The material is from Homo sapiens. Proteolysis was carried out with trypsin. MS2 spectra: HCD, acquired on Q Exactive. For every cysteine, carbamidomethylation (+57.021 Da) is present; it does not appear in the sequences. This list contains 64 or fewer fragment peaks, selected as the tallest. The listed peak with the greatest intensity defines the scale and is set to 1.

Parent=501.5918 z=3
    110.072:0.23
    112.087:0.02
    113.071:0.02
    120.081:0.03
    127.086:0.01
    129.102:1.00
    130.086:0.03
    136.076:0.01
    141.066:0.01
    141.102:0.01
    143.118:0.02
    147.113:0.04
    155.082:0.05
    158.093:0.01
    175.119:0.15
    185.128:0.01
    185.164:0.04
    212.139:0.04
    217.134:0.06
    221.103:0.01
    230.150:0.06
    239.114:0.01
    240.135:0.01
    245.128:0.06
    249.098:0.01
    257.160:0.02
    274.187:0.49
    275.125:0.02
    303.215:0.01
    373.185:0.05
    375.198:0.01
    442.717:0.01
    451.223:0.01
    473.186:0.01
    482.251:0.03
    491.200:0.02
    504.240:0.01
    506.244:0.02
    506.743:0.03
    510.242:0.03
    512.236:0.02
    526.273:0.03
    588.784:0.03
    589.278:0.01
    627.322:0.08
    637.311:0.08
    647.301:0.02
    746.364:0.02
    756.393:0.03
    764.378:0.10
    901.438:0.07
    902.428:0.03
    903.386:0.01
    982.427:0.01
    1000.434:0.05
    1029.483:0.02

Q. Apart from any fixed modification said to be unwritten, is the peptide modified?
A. Negative.

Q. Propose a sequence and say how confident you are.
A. TKPFQHHTHDVR
Probability correct: 98%

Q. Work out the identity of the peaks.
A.
110.072 → immonium H
112.087 → immonium R-NH3
120.081 → immonium F
158.093 → y1-NH3
175.119 → y1
212.139 → b2-H2O
217.134 → int PF-CO
221.103 → int HT-H2O
230.150 → b2
239.114 → int HT
245.128 → int PF
257.160 → y2-NH3
274.187 → y2
275.125 → int HH
373.185 → int PFQ
451.223 → y7(2+)
491.200 → int HTHD
506.244 → y8-H2O(2+)
506.743 → y8-NH3(2+)
510.242 → int PFQH
526.273 → y4
588.784 → y9(2+)
627.322 → y5
637.311 → y10(2+)
647.301 → int PFQHH
746.364 → y6-H2O
764.378 → y6
901.438 → y7

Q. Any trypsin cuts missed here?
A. No.